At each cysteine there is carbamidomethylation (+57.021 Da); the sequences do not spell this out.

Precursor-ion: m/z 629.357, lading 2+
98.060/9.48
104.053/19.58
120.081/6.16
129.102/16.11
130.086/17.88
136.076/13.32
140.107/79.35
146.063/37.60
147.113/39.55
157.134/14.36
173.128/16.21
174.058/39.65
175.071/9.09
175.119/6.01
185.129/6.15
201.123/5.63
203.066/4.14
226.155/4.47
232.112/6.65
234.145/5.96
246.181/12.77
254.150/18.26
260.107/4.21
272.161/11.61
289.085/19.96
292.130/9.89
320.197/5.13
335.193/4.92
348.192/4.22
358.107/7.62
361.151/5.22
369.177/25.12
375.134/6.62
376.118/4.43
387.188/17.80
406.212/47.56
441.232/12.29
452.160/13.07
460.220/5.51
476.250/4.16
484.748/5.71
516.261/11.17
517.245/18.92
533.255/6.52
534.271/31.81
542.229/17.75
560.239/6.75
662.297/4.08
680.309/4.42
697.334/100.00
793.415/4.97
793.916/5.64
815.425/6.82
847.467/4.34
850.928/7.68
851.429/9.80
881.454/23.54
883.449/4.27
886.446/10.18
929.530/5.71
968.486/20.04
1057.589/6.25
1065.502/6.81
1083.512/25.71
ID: TVQDLK[Propionyl]QEIK, probability 0.35
Fragment matches: 147.113 [y1], 130.086 [y1-17], 173.128 [a2], 129.102 [y1-18], 1057.589 [y8], 929.530 [y7], 201.123 [b2]

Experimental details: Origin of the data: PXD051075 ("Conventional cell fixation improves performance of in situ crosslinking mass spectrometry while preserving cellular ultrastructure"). The study covers Escherichia coli and Homo sapiens. Sample conditions: strain: A549; material: cells; treatment: no fixation; dose: 1 mM labeling reagent; time: 30 min labeling; medium: Ham's F-12K with 10% FBS. Proteins were cut into peptides with trypsin. These are HCD spectra acquired on Orbitrap Eclipse.